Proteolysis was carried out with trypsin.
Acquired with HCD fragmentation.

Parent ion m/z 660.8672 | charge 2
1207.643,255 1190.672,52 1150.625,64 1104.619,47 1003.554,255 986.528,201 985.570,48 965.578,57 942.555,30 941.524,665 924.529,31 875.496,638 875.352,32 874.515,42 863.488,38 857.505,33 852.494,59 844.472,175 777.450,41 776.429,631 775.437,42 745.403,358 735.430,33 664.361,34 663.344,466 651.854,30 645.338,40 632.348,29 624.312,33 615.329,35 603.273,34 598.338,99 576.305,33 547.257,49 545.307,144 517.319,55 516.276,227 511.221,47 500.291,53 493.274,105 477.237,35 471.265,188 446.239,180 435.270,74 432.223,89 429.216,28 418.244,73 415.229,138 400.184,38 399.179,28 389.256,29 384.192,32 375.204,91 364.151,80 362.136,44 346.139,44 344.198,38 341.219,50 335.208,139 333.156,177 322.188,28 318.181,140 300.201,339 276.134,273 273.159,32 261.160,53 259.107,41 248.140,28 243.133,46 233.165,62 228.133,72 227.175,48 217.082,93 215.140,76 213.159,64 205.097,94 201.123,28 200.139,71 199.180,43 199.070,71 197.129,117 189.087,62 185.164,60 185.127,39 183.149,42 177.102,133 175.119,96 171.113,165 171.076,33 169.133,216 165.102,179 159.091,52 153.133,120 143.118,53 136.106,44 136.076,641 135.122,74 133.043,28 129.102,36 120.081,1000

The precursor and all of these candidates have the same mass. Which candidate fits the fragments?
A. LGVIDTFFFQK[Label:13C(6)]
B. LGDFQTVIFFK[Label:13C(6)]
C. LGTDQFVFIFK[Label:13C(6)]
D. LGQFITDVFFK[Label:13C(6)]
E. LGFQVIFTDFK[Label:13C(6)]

Candidate E. The b and y ion matches total 4 for A, 5 for B, 5 for C, 7 for D and 14 for E.

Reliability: near certain, 99%
Fragment ions: 153.133: y1; 300.201: y2; 415.229: y3; 516.276: y4; 663.344: y5; 776.429: y6; 875.496: y7; 1003.554: y8; 1150.625: y9; 1207.643: y10; 171.113: b2; 318.181: b3; 446.239: b4; 545.307: b5; 135.122: y1-H2O; 136.106: y1-NH3; 645.338: y5-H2O; 986.528: y8-NH3; 493.274: y8-H2O++; 429.216: b4-NH3; 143.118: a2; 418.244: a4; 517.319: a5; 177.102: int(GF-CO); 185.164: int(VI-CO); 189.087: int(TD-CO); 199.070: int(TD-H2O); 200.139: int(QV-CO); 205.097: int(GF); 213.159: int(VI); 217.082: int(TD); 228.133: int(QV); 233.165: int(IF-CO); 248.140: int(FQ-CO); 261.160: int(IF); 276.134: int(FQ); 333.156: int(GFQ); 341.219: int(QVI); 346.139: int(FTD-H2O); 364.151: int(FTD); 375.204: int(FQV); 432.223: int(GFQV); 477.237: int(IFTD); 511.221: int(FTDF); 120.081: Imm-F